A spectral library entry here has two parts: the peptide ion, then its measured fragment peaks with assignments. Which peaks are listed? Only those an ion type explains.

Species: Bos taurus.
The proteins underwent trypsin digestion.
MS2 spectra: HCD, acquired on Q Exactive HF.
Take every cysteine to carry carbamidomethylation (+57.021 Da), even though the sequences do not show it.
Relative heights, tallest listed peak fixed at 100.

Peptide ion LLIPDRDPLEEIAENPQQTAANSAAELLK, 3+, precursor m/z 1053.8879
[147.112,28] (y1);[199.180,37] (a2);[201.086,10] (int AE);[226.118,50] (int PQ);
[227.175,97] (b2);[260.197,23] (y2);[315.129,14] (int AEN);[340.261,19] (b3);
[354.177,43] (int PQQ);[373.279,23] (y3);[455.223,9] (int PQQT);[484.218,10] (int PDRD);
[502.322,18] (y4);[573.362,15] (y5);[644.396,11] (y6);[646.350,30] (b11 2+);
[702.891,10] (b12 2+);[712.878,14] (y14-NH3 2+);[721.389,53] (y14 2+);[731.429,20] (y7);
[845.474,50] (y8);[916.506,58] (y9);[987.551,73] (y10);[1088.598,70] (y11);
[1162.629,16] (b10);[1199.615,23] (y12-NH3);[1216.651,55] (y12);[1291.693,52] (b11);
[1344.702,17] (y13);[1404.761,29] (b12);[1424.730,19] (y14-NH3);[1441.756,100] (y14);
[1475.790,33] (b13);[1555.794,26] (y15);[1604.862,48] (b14);[1718.896,91] (b15)
Probability correct: 0.99

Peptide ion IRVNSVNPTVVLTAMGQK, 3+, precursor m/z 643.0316
[147.113,29] (y1);[171.113,21] (int PT-CO);[181.098,38] (int PT-H2O);[199.108,20] (int PT);
[463.236,27] (y4);[534.275,21] (y5);[570.338,16] (b5);[635.319,51] (y6);
[669.409,34] (b6);[748.402,49] (y7);[783.450,100] (b7);[847.474,58] (y8);
[946.540,35] (y9);[963.534,17] (b9-H2O);[1080.618,19] (b10)
Probability correct: 0.99